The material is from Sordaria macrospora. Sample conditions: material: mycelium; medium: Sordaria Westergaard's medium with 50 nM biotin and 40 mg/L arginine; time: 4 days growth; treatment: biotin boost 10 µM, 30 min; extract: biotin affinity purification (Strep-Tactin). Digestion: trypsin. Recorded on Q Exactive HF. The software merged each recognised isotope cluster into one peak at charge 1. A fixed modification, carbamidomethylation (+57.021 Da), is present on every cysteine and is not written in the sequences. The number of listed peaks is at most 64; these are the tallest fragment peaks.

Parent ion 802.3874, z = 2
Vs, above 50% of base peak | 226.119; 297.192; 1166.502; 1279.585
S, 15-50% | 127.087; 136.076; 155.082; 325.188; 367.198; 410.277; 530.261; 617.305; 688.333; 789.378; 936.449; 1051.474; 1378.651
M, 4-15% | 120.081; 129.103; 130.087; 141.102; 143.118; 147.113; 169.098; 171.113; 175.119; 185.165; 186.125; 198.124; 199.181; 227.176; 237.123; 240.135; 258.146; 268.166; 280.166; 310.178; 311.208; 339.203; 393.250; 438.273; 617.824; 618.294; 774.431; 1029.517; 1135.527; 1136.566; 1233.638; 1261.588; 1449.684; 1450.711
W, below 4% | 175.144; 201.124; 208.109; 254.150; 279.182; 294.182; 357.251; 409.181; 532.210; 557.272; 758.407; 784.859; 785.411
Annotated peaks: 147.11: y1 +K, 310.18: y2 +Y, 367.20: y3 +G, 530.26: y4 +Y, 688.33: y6 +AS, 789.38: y7 +T, 936.45: y8 +F, 1051.47: y9 +D, 1166.50: y10 +D, 1279.59: y11 +L, 1378.65: y12 +V, 1449.68: y13 +A, 155.08: b2 +GP, 226.12: b3 +A, 325.19: b4 +V, 438.27: b5 +L, 129.10: y1-H2O, 130.09: y1-NH3, 208.11: b3-H2O, 127.09: a2, 198.12: a3, 297.19: a4, 410.28: a5, 141.10: int(PA-CO), 143.12: int(AV-CO), 169.10: int(PA), 171.11: int(AV), 268.17: int(PAV), 120.08: imm F, 136.08: imm Y
Call: GPAVLDDFTASYGYK
Match probability: 99%
PTMs: none
Molecular formula: C74H106N16O24
Monoisotopic mass: 1602.7566 Da
Backbone bonds with an ion: 12 of 14
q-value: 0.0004
From protein: Glucose-6-phosphate 1-dehydrogenase (SMACR_04606, A0A8S8ZYY3)
Location: 471-485
Taxon: Sordaria macrospora
Order taken from the database: G1-P2, A10-S11